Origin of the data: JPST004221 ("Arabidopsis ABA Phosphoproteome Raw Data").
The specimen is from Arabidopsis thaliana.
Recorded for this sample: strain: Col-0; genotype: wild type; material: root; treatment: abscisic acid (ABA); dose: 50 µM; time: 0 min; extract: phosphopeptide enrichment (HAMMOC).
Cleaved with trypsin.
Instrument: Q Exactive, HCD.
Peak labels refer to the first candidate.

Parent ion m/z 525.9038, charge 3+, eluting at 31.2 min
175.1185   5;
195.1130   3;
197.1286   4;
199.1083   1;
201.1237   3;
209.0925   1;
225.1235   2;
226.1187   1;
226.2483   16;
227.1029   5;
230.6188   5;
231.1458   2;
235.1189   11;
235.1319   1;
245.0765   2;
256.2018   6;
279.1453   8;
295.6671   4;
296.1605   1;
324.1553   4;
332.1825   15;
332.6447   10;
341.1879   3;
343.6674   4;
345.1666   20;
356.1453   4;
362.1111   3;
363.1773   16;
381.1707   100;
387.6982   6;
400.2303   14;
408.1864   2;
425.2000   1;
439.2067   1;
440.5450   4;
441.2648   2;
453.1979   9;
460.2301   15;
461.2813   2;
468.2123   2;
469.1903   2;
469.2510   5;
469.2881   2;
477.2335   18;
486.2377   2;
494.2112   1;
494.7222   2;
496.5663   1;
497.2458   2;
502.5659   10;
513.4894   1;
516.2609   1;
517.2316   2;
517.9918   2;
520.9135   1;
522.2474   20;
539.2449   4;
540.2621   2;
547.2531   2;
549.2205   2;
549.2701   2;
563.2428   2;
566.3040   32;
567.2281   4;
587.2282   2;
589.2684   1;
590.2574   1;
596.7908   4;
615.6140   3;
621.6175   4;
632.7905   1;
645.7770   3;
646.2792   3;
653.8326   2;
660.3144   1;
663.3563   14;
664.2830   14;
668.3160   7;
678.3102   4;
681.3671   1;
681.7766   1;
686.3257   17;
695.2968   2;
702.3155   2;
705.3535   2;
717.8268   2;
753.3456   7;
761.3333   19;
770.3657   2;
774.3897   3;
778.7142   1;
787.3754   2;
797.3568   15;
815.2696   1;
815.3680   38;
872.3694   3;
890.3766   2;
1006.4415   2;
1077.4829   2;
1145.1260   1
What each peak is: y1+ 175.12 | int. PP 195.11 | int. PE-CO 199.11 | int. PE-H2O 209.09 | int. PQ 226.12 | int. PE 227.10 | b4++ 230.62 | b2+ 235.12 | y4-H3PO4++ 235.13 | b5++ 279.15 | int. PPE 324.16 | y6-H3PO4++ 332.18 | y5++ 332.64 | b6++ 343.67 | b3-H2O+ 345.17 | int. PEE 356.15 | int. PPS(+79.97) 362.11 | b3+ 363.18 | y6++ 381.17 | y3+ 400.23 | b7++ 408.19 | int. PPEE 453.20 | b4+ 460.23 | y4-H3PO4+ 469.25 | b5-NH3+ 540.26 | y4-H2O+ 549.22 | int. PQPPE 549.27 | y5-H3PO4+ 566.30 | y4+ 567.23 | y6-H3PO4+ 663.36 | y5+ 664.28 | b6-H2O+ 668.32 | int. PQPPEE 678.31 | b6+ 686.33 | y6+ 761.33 | a7+ 787.38 | b7-H2O+ 797.36 | b7+ 815.37 | y7-H2O+ 872.37 | y7+ 890.38
Proposed sequence: HPQPPEEPPS(+79.97)PQR 0.99
Error: +1.1 ppm
Matched intensity: 69%
Cleavages seen: 10 of 12
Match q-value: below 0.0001
Neutral mass: 1574.690 Da
Order not fixed by the main ion series: H1-P2, P11-Q12
Apparently also in the isolation window: QLEDIADNKAEGDDESAKR [z=4] - y4+ 461.28 | y6+ 705.35 | y9+ 1006.44 | y10+ 1077.48